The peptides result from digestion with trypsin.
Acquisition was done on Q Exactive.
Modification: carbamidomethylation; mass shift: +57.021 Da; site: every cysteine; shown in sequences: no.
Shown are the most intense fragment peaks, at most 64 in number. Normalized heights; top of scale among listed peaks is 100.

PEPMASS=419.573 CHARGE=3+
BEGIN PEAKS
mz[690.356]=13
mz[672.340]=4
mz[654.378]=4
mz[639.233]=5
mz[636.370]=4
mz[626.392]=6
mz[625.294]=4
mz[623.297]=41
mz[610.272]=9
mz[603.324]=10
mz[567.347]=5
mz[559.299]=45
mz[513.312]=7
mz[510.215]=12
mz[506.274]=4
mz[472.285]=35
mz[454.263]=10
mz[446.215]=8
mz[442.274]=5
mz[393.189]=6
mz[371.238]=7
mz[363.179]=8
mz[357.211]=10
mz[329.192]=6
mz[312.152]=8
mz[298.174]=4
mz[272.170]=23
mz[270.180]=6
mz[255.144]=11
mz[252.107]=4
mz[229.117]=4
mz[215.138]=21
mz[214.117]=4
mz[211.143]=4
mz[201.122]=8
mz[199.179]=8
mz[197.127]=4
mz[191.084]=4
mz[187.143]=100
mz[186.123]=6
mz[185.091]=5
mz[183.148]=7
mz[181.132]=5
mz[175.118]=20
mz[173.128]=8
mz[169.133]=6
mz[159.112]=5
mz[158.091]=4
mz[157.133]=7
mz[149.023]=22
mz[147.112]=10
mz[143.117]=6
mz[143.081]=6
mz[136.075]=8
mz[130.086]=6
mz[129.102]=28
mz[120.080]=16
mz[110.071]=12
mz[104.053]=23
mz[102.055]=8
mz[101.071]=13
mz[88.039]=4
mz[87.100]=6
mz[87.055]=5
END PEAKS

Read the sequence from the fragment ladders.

Precursor neutral mass is 1255.697 Da (m/z 419.573, charge state 3+).

y series, read from the C-terminus, starting from water plus a proton (19.018):
y1 175.118: +156.100 = R
y2 272.170: +97.052 = P
y3 371.238: +99.068 = V
y4 472.285: +101.047 = T
y5 603.324: +131.039 = M
y6 690.356: +87.032 = S
The last y ion falls 566.35 short of MH+, which corresponds to a stretch that the mass alone does not identify

For the b series, read from the N-terminus and start from a proton (1.007):
b(n) 357.211: +356.204 = a stretch that the mass alone does not identify
b(n) 454.263: +97.052 = P
b(n) 567.347: +113.084 = L/I
b(n) 654.378: +87.031 = S

Combined: [356.204]PLSMTVPR. These steps give only the mass of each gap. L is written for L/I.

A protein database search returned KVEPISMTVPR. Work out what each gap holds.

Gap 356.204 -> KVE (356.206)
The whole peptide comes to 1255.696 Da, against 1255.697 measured.

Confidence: very strong
Fragment assignments: y4 at 472.285, immonium M at 104.053, y2 at 272.170, y1 at 175.118, y6 at 690.356, y2-NH3 at 255.144, y5 at 603.324, b3 at 357.211, b4 at 454.263, immonium E at 102.055, y3 at 371.238, y3^2+ at 186.123, b5 at 567.347, b6 at 654.378, y6-H2O at 672.340, y1-NH3 at 158.091, internal PIS at 298.174, b6-H2O at 636.370, b2-NH3 at 211.143